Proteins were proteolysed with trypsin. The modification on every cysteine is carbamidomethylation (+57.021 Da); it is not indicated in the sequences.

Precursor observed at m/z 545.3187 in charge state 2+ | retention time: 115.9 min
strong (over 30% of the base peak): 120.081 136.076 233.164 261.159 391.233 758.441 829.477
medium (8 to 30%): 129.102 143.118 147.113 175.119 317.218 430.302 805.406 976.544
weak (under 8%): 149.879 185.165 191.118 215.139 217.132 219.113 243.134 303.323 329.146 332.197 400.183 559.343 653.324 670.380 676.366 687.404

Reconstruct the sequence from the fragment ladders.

The precursor's neutral mass is 1088.623 Da, given m/z 545.3187 and charge 2+.

y series, read from the C-terminus, beginning at water plus a proton (19.018):
y1 147.113: +128.095 = K
y3 317.218: +170.105 = possibly A + V, or G + L/I (order not shown)
y4 430.302: +113.084 = L/I
y5 559.343: +129.041 = E
y6 687.404: +128.061 = Q
y7 758.441: +71.037 = A
y8 829.477: +71.036 = A
y9 976.544: +147.067 = F
Gap from the last y ion to MH+: 113.09 = L/I

b series, N-terminal residue first, counted from a proton (1.007):
b2 261.159: +260.152 = possibly F + L/I (order not shown)
b3 332.197: +71.038 = A

From these steps alone: LFAAQEL[170.105 Da]K. L = Leu or Ile.

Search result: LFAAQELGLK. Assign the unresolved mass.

GL accounts for the 170.105 gap (calc. 170.106).
Its calculated mass is 1088.623 Da, and the precursor gives 1088.623.

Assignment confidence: 0.99
Annotated peaks: imm F 120.081; y1-H2O+ 129.102; y1+ 147.113; int. FA-CO 191.118; int. EL-CO 215.139; int. FA 219.113; a2+ 233.164; int. EL 243.134; b2+ 261.159; y3+ 317.218; int. AQE 329.146; b3+ 332.197; int. AAQE 400.183; y4+ 430.302; y5+ 559.343; y6-NH3+ 670.380; y6+ 687.404; y7+ 758.441; y8+ 829.477; y9+ 976.544